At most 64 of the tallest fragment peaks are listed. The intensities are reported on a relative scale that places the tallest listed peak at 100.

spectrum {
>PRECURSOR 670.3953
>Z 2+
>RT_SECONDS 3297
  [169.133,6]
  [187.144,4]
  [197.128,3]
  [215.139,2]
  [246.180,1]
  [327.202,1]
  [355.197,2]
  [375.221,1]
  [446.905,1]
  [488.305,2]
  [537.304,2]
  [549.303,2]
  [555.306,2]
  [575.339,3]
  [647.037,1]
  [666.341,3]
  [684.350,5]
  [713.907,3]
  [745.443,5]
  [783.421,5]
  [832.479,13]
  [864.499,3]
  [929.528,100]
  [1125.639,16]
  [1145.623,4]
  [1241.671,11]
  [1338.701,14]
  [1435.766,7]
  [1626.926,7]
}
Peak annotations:
- a2, 187.144
- b2-H2O, 197.128
- b2, 215.139
- y2, 246.180
- int(PSGI), 355.197
- y3, 375.221
- y4, 488.305
- y5, 575.339
- y7, 745.443
- y8, 832.479
- y9, 929.528
- y11, 1125.639
Candidate peptides:
1) TLPVPSGISIEVK, 99%
Modifications: none | Theoretical neutral mass: 1338.7759 Da | Share of listed intensity explained: 67% | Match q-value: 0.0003 | From protein: Large ribosomal subunit protein uL6 alpha-beta domain-containing protein (CHLRE_12g494050v5, A8JDP4) | Position in protein: 9-21 | Measured neutral mass: 1338.776 Da

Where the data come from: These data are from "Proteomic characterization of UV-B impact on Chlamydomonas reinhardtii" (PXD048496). The sample material stems from Chlamydomonas reinhardtii. Recorded for this sample: material: cells, membrane-enriched pellet; treatment: control (UV-B blocked); time: 16 h; medium: High Salt Medium. Digestion protease: trypsin. Measured on Q Exactive HF.